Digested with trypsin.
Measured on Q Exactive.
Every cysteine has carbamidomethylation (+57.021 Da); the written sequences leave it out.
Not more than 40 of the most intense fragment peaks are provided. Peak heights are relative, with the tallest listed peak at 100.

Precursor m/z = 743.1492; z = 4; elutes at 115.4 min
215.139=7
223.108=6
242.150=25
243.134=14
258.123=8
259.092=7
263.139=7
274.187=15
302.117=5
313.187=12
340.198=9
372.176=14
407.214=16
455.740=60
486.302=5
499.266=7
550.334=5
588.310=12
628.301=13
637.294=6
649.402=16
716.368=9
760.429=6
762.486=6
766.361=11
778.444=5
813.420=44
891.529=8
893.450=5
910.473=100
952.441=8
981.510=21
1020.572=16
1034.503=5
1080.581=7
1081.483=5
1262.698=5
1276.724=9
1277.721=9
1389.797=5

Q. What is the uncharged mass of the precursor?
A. By the relation M = (m/z − 1.00728) × 4, M is 2968.568 Da.

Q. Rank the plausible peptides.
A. AAVAWEPNKPLVIEEIEVAPPQANEVR
Confidence: 99%
Alternative assignments: none close

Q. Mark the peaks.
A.
ion	m/z
y8	910.47
y8²⁺	455.74
y7	813.42
b3	242.15
y9	981.51
y7²⁺	407.21
int PNKPLV	649.40
y2	274.19
int IE	243.13
int IEE	372.18
b4	313.19
y5	588.31
int PNK	340.20
y6	716.37
int AW	258.12
y10	1080.58
b5	499.27
int EE	259.09
int IE-CO	215.14
int PPQANE	637.29
int PNKPL	550.33
y8-NH3	893.45
b13	1389.80

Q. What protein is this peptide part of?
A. Enoyl reductase (ER) domain-containing protein (A0A8P4G658), residues 45 to 71 (not unique: other genes encoding it, 1).

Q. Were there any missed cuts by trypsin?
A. Missed sites: 0.

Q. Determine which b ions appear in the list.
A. b3, b4, b5 and b13.

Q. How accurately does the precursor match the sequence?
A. The m/z calculates to 743.1487, so the error is +0.6 ppm.